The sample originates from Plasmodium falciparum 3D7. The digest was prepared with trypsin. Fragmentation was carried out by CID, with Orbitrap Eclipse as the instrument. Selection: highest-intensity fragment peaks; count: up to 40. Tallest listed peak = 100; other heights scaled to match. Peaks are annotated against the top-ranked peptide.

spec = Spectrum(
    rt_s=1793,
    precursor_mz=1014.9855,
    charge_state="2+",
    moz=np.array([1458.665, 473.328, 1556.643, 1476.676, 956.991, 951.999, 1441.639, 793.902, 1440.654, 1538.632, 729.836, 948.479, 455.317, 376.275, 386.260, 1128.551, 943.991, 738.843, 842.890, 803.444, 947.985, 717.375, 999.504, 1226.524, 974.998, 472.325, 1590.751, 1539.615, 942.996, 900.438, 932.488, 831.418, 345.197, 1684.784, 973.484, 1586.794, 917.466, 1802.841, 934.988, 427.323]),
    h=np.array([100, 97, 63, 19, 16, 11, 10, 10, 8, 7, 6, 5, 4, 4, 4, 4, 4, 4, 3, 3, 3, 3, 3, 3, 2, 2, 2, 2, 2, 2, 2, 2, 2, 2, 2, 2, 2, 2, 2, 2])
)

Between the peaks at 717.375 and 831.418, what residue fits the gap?
The distance between the peaks is 114.043, which fits the residue mass of asparagine (N), 114.043.

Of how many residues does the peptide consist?
Residue count: 13.

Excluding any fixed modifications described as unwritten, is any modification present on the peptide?
Yes. On the peptide: a TMT 6/10/11-plex tag on the N-terminus, phosphorylation on S6 and a TMT 6/10/11-plex tag on K13.

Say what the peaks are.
[(376.28, "y1 +K[+229.1629]"), (473.33, "y2 +P"), (803.44, "y5 +NTD"), (932.49, "y6 +E"), (1684.78, "y12"), (842.89, "y12^2"), (345.20, "b1 +[+229.1629]-D"), (717.38, "b4 +RSE"), (831.42, "b5 +N"), (1226.52, "b8 +S[+79.9663]VE"), (1556.64, "b11 +NTD"), (455.32, "y2-H2O"), (1586.79, "y12-H3PO4"), (793.90, "y12-H3PO4^2"), (900.44, "b6-H3PO4"), (999.50, "b7-H3PO4"), (1128.55, "b8-H3PO4"), (1458.67, "b11-H3PO4"), (1538.63, "b11-H2O"), (1539.62, "b11-NH3"), (729.84, "b11-H3PO4^2")]

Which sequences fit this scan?
[+229.1629]-DRSENS[+79.9663]VENTDPK[+229.1629] [98%]

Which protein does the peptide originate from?
Nucleosome assembly protein (PF3D7_0919000, Q8I2W3), residues 4 to 16.

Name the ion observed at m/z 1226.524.
m/z 1226.524, ion b8, the first 8 residues (DRSENSVE), charge 1+.

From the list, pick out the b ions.
b1, b4, b5, b8 and b11.

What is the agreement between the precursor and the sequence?
The calculated m/z is 1014.9856, so the error is -0.1 ppm.